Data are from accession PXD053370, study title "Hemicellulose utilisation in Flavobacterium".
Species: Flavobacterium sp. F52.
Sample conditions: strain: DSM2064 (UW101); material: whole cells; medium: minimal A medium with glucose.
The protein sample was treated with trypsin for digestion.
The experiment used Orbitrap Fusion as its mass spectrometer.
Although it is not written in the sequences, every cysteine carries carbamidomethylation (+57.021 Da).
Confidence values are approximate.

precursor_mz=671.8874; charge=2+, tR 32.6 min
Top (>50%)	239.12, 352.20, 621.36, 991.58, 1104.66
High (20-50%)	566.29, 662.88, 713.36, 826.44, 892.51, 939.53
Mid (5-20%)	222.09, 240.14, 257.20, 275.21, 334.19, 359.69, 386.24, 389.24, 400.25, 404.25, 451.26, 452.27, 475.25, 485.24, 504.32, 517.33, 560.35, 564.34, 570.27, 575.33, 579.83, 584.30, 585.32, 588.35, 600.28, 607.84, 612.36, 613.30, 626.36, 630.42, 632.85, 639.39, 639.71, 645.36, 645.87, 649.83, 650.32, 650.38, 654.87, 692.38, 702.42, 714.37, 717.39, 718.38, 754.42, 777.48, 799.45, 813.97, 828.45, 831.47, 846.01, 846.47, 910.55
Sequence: THLVDFLLEKK
Estimated confidence: highly likely, 90%
Alternative assignments: THLVDFLIEKK - less likely, 5%
These differ only by I and L, which have the same mass.
Formula: C63H103N15O17; Calculated mass: 1341.7656 Da; Matched intensity: 66%; Backbone bonds with an ion: 9 of 10
Ion assignments under the best match: y2 at 275.21, y3 at 404.25, y4 at 517.33, y5 at 630.42, y6 at 777.48, y6²⁺ at 389.24, y7 at 892.51, y8 at 991.58, y9 at 1104.66, y10²⁺ at 621.36, b2 at 239.12, b3 at 352.20, b4 at 451.26, b5 at 566.29, b6 at 713.36, b7 at 826.44, b8 at 939.53, y2-H2O at 257.20, y3-H2O at 386.24, y10-H2O²⁺ at 612.36, b3-H2O at 334.19, precursor-H2O²⁺ at 662.88, LVDF internal at 475.25